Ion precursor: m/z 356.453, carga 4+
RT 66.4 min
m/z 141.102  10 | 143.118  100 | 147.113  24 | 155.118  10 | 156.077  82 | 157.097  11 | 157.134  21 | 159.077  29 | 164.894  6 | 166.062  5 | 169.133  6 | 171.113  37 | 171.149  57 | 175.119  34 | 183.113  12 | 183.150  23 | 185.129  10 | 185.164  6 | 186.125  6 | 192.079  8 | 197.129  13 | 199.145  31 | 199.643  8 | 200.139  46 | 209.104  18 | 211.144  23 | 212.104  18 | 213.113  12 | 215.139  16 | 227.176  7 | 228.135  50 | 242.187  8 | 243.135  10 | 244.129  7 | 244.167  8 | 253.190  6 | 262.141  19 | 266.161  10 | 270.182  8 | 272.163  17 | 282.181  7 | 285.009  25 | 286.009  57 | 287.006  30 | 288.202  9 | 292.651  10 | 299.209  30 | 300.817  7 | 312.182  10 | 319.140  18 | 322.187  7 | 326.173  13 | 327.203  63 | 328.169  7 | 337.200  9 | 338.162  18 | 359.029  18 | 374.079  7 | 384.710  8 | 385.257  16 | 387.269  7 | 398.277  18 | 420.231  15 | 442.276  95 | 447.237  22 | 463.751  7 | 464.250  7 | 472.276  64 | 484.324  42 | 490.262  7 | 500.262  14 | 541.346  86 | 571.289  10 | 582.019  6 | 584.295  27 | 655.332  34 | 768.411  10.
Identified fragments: {"156.077": "y(1) +H", "319.140": "y(2) +Y", "447.237": "y(3) +K", "584.295": "y(4) +H", "292.651": "y(4)++", "655.332": "y(5) +A", "328.169": "y(5)++", "768.411": "y(6) +L", "384.710": "y(6)++", "420.231": "y(7)++ +A", "463.751": "y(8)++ +S", "199.145": "b(2) +VV", "270.182": "b(3) +A", "327.203": "b(4) +G", "490.262": "y(9)-H2O++", "171.149": "a(2)", "242.187": "a(3)", "299.209": "a(4)", "228.135": "internal VAG", "272.163": "internal SAL", "322.187": "internal LAH", "337.200": "internal AHK", "500.262": "internal AHKY", "464.250": "y(8)++ iso1"}
Leading candidate: VVAGVASALAHKYH, 0.99
Modifications: none
Formula: C65H103N19O17
Bond coverage: 11 of 13
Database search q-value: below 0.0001
Precursor neutral mass: 1421.783 Da
Residues the ladder does not order: V5-A6

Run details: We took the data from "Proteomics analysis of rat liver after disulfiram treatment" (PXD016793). The specimen is from Rattus norvegicus. The sample: strain: Sprague-Dawley; material: liver; treatment: none (standard diet alone); dose: 0 mg/kg body weight; medium: standard diet; time: 12 weeks. Protein cleavage by trypsin. MS2 spectra: HCD, acquired on Q Exactive.